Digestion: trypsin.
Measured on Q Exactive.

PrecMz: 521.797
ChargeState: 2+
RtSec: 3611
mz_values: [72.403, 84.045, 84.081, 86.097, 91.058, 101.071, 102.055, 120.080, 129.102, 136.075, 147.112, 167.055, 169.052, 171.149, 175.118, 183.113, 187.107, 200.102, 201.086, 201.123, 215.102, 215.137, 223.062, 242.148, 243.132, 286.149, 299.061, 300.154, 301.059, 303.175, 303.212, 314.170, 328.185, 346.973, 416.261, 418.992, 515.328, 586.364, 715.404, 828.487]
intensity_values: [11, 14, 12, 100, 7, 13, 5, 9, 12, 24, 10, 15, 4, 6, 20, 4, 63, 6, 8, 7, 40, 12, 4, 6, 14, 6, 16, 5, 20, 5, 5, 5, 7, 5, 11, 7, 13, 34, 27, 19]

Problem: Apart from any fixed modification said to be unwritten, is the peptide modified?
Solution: No, nothing to report.

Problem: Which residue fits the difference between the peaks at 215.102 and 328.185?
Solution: The match is leucine or isoleucine (L/I): gap 113.083, residue mass 113.084.

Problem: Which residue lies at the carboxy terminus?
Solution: Arginine, symbol R.

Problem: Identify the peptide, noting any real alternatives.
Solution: DVLEAVIQR
Est. probability: 0.99

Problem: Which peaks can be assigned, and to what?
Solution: y1 +R (175.118), y2 +Q (303.175), y3 +I (416.261), y4 +V (515.328), y5 +A (586.364), y6 +E (715.404), y7 +L (828.487), b2 +DV (215.102), b3 +L (328.185), y2-NH3 (286.149), a2 (187.107), internal EA (201.086), internal LE-CO (215.137), internal IQ (242.148), internal LE (243.132), internal EAV (300.154), internal LEA (314.170), immonium E-H2O (84.045), immonium L/I (86.097), immonium Q (101.071), immonium E (102.055)

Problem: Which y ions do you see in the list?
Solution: y1, y2, y3, y4, y5, y6 and y7.

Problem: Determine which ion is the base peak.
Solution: m/z 86.097 is immonium L/I: the immonium ion of leucine or isoleucine.

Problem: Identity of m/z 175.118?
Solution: The m/z 175.118 peak is y1, meaning the last residue (R), charge 1+.